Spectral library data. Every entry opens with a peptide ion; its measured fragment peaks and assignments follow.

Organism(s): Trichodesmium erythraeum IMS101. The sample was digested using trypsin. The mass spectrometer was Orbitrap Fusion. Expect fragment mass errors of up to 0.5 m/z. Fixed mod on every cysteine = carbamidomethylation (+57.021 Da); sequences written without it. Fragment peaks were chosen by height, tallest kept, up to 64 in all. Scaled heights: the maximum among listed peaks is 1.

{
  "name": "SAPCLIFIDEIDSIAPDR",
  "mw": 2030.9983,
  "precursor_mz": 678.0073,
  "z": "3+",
  "peaks": [[136.09, 0.131], [173.05, 0.281], [175.13, 0.442, "y1"], [201.13, 0.108], [213.08, 0.131], [217.06, 0.130], [228.10, 0.111, "a3"], [229.09, 0.106], [230.10, 0.167], [233.18, 0.112], [245.11, 0.152], [246.11, 0.134], [257.99, 0.167], [298.14, 0.113], [327.11, 0.120], [358.16, 0.116], [370.19, 0.227, "y3-NH3"], [371.10, 0.419], [387.18, 0.433, "y3"], [388.22, 0.137, "y3 isotope"], [398.11, 0.227, "b4-H2O"], [403.12, 0.119], [411.09, 0.116], [423.12, 0.106], [441.25, 0.159], [443.25, 0.116], [447.10, 0.116], [458.21, 0.923, "y4"], [459.15, 0.435], [484.24, 0.324], [485.24, 0.145], [502.27, 0.116], [511.17, 0.173, "b5-H2O"], [530.27, 0.110], [571.24, 0.409, "y5"], [572.35, 0.284], [612.23, 0.109], [615.38, 0.152], [624.27, 0.202, "b6-H2O"], [631.30, 0.237], [632.33, 0.112], [633.41, 0.151], [637.25, 0.106], [658.29, 0.495, "y6"], [659.31, 0.372], [660.29, 0.111], [684.34, 0.119], [685.41, 0.171], [744.35, 0.124], [755.28, 0.116], [756.23, 0.208], [773.35, 1.000, "y7"], [774.38, 0.536, "y7 isotope"], [775.30, 0.116], [789.38, 0.159, "b7"], [797.39, 0.114], [802.47, 0.106], [843.47, 0.114], [844.36, 0.131], [886.43, 0.150, "y8"], [887.46, 0.130], [950.41, 0.109], [1130.50, 0.228, "y10"], [1131.56, 0.118, "y10 isotope"]]
}
Probability: 99%